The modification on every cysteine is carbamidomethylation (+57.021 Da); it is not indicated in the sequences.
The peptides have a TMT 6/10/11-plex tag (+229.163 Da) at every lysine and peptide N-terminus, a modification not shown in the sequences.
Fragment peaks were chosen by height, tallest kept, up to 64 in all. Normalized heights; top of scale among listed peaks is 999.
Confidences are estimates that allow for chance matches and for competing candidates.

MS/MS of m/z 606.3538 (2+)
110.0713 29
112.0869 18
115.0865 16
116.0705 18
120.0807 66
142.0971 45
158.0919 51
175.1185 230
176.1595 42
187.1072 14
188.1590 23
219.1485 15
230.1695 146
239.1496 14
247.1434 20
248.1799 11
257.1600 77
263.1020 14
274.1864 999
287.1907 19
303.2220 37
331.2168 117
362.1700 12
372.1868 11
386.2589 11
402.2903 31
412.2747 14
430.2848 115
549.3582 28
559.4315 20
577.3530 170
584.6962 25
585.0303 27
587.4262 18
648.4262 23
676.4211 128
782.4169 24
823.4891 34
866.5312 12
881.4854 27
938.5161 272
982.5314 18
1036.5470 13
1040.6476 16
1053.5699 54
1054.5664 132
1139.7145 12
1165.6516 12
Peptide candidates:
1. TVFVFDVR [very strong]
PTMs: only the fixed ones
Elemental formula: C55[13C]4H91N12[15N]O14
Error: +1.4 ppm
Share of listed intensity explained: 82%
Bond coverage: 7 of 7
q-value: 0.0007
From protein: Nardilysin (NEMVEDRAFT_v1g194611, A7SXQ6)
Residues: 90-97
Precursor neutral mass: 1210.693 Da
Explained peaks: y2 (274.19), b6 (938.52), y1 (175.12), b3 (577.35), cleaved tag (230.17), b4 (676.42), b1 (331.22), b2 (430.28), y2-NH3 (257.16), Imm-F (120.08), y1-NH3 (158.09), a1 (303.22), b5 (823.49), a2 (402.29), a3 (549.36), y7 (881.49), y6 (782.42), a4 (648.43), internal VF (247.14), Imm-R-NH3 (112.09), internal VF-CO (219.15), b2-H2O (412.27), internal FD (263.10), internal VFD (362.17), y3-NH3 (372.19)

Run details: Sample from Nematostella vectensis. Conditions of this sample: material: decellularized mesoglea (extracellular matrix). Cleaved with trypsin. Instrument = Q Exactive.